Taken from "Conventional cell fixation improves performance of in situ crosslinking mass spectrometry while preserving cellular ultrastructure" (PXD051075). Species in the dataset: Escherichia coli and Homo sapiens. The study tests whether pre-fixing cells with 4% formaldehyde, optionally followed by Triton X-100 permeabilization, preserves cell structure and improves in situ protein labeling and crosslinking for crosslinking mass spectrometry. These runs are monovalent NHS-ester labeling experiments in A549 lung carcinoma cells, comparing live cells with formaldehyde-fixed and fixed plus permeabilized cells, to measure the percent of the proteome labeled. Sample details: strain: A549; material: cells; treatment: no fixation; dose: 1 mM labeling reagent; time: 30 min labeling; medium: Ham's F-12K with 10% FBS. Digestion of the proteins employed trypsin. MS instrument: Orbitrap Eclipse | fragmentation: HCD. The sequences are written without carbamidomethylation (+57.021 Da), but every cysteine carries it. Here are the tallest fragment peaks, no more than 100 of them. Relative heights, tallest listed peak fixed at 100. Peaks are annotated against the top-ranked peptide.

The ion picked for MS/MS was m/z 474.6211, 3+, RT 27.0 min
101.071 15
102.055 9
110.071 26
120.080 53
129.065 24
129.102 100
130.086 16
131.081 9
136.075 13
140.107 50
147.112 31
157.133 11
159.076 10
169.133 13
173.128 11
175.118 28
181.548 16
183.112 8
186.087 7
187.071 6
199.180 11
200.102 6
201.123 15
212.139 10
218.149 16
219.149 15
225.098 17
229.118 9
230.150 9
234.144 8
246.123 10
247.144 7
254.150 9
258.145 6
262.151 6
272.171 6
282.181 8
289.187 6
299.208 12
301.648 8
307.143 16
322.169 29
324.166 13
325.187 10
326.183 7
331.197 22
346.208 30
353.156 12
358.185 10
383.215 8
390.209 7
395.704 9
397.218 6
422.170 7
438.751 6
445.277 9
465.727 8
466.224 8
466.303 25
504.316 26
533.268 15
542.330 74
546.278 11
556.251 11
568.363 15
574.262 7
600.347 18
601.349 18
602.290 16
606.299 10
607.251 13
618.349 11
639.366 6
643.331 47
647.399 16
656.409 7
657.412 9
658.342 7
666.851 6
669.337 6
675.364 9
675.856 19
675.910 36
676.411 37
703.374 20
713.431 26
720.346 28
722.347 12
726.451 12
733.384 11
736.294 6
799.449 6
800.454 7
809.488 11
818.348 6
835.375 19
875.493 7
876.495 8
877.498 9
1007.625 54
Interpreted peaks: [(147.112, "y1"), (218.149, "y2"), (289.187, "y3"), (346.208, "y4"), (445.277, "y5"), (542.330, "y6"), (726.451, "y7"), (1007.625, "y9"), (504.316, "y9^2"), (568.363, "y10^2"), (647.399, "y12^2"), (675.910, "y13^2"), (129.065, "b2"), (186.087, "b3"), (129.102, "y1-H2O"), (130.086, "y1-NH3"), (201.123, "y2-NH3"), (397.218, "b5-H2O"), (101.071, "a2"), (200.102, "GAA internal"), (254.150, "PVG internal"), (325.187, "PVGA internal"), (466.303, "PK[+56.0262]K[+56.0262] internal"), (676.411, "y13^2 M+1")]
Best match: AGGTKPK[+56.0262]K[+56.0262]PVGAAK
Confidence in the match: good, 90%
Elemental formula: C64H112N18O18; Monoisotopic mass: 1420.8402 Da; Error: +0.9 ppm; Matched intensity: 37%; Protein: Histone H1.2 (H1-2, P16403); Location: 123-136; Organism: Homo sapiens